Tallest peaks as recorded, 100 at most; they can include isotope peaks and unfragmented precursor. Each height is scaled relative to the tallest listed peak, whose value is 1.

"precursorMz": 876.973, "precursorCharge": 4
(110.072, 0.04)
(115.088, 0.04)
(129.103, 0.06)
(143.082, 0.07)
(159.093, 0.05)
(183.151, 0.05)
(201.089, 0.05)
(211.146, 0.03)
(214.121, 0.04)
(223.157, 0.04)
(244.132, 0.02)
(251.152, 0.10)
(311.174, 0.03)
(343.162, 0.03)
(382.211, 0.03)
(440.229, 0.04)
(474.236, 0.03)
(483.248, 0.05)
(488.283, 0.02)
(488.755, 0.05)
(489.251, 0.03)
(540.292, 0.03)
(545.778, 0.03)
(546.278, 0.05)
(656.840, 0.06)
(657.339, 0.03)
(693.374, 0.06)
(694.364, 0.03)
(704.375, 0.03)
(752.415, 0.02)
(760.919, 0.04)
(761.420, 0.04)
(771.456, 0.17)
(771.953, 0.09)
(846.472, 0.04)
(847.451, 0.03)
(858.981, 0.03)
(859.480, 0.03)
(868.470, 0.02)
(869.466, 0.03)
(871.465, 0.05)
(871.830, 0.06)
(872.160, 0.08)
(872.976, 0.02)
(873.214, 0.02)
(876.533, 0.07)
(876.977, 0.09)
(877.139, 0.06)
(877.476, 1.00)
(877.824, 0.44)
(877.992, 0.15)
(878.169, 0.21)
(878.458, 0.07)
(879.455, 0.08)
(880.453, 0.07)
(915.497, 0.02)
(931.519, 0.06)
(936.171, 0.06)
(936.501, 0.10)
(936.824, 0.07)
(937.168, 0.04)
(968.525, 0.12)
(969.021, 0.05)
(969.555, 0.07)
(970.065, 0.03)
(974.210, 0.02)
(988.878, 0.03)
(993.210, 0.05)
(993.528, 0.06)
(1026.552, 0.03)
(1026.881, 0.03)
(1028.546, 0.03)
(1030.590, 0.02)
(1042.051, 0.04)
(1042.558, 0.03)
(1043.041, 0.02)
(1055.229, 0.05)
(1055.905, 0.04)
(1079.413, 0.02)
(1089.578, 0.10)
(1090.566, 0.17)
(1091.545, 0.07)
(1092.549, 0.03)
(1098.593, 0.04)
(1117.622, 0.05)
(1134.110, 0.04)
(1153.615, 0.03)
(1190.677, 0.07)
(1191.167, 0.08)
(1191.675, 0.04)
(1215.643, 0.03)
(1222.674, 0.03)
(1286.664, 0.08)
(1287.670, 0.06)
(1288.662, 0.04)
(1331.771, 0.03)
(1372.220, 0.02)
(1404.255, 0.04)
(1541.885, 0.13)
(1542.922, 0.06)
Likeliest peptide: AAAESVGLPLYQHLGGVNAKELPVPM(ox)MNILNGGK (prob. 0.50) / AAAESVGLPLYQHLGGVNAKELPVPMM(ox)NILNGGK (prob. 0.40)
The site of the modification is ambiguous.
Protein match: Enolase (eno, A0A8S0W6A8)
What each peak is under the best match: imm(H) 110.072, a2 115.088, y1-H2O 129.103, b2 143.082, b3 214.121, y3-NH3 244.132, b4 343.162, y5 488.283, y10++ 545.778, y26+++ 936.171, y26+++ isotope 936.501, y12-CH4SO 1222.674, y12 1286.664, y12 isotope 1287.670, y12 2nd isotope 1288.662
Looks chimeric with: HLSNGLAWPIPITLSVSKEQAAGLK, charge 3, m/z 877.50; its peaks: b2 251.152, b7 693.374, b8 879.455, y9 931.519, y10 1030.590, y11 1117.622

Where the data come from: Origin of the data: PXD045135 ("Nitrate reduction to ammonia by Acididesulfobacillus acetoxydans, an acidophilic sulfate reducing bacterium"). Sample source (organism): Acididesulfobacillus acetoxydans. Sample conditions: strain: DSM 29876; material: cells; medium: anoxic basal medium with glycerol and yeast extract; time: mid-exponential phase; treatment: sulfate as electron acceptor (20 mM sulfate). The protein sample was treated with trypsin for digestion. Peptides were fragmented with HCD and the spectra were recorded on Orbitrap Exploris 480.